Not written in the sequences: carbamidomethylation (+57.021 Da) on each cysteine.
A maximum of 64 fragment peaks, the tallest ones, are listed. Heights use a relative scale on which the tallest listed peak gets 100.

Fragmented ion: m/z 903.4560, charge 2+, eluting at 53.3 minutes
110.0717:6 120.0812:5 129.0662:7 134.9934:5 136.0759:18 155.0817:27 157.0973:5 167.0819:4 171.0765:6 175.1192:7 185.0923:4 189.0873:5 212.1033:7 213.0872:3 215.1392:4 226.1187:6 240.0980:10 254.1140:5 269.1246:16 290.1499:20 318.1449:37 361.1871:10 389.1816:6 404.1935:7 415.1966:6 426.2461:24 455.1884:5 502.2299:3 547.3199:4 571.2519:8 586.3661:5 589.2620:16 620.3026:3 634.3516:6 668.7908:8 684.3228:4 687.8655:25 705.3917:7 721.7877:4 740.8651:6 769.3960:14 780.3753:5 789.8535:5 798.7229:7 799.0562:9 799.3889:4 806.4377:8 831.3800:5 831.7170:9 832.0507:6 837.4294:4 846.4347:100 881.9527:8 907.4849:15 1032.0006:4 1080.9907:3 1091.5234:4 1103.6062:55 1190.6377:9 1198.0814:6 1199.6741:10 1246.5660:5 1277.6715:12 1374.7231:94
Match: (carb)-APGYPSSPVTTASGTTLR, 99%
Elemental formula: C77H124N22O28
Matched intensity: 67%
Bonds covered: 13 of 17
Fragment ions:
110.0717 6 ?
120.0812 5 ?
129.0662 7 ?
134.9934 5 ?
136.0759 18 Y immonium
155.0817 27 internal PG
157.0973 5 internal PS-28
167.0819 4 internal PS-18
171.0765 6 ?
175.1192 7 y1
185.0923 4 internal PS
189.0873 5 ?
212.1033 7 b2
213.0872 3 ?
215.1392 4 internal TL
226.1187 6 ?
240.0980 10 ?
254.1140 5 ?
269.1246 16 b3
290.1499 20 ?
318.1449 37 internal PGY
361.1871 10 ?
389.1816 6 ?
404.1935 7 ?
415.1966 6 internal PGYP
426.2461 24 ?
455.1884 5 ?
502.2299 3 internal PGYPS
547.3199 4 y5
571.2519 8 ?
586.3661 5 ?
589.2620 16 internal PGYPSS
620.3026 3 ?
634.3516 6 y6
668.7908 8 ?
684.3228 4 ?
687.8655 25 y14^2+
705.3917 7 y7
721.7877 4 ?
740.8651 6 ?
769.3960 14 y15^2+
780.3753 5 ?
789.8535 5 ?
798.7229 7 ?
799.0562 9 ?
799.3889 4 ?
806.4377 8 y8
831.3800 5 ?
831.7170 9 ?
832.0507 6 ?
837.4294 4 y17-18^2+
846.4347 100 y17^2+
881.9527 8 ?
907.4849 15 y9
1032.0006 4 ?
1080.9907 3 ?
1091.5234 4 ?
1103.6062 55 y11
1190.6377 9 y12
1198.0814 6 ?
1199.6741 10 ?
1246.5660 5 ?
1277.6715 12 y13
1374.7231 94 y14

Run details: Organism of origin: Homo sapiens. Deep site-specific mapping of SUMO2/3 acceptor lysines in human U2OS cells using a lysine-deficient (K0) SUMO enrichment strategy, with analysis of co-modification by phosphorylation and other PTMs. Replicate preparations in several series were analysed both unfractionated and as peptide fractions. Experimental condition: strain: U2OS; material: cells; method: Q Exactive HF. Protease: trypsin. Tandem mass spectra were obtained by HCD.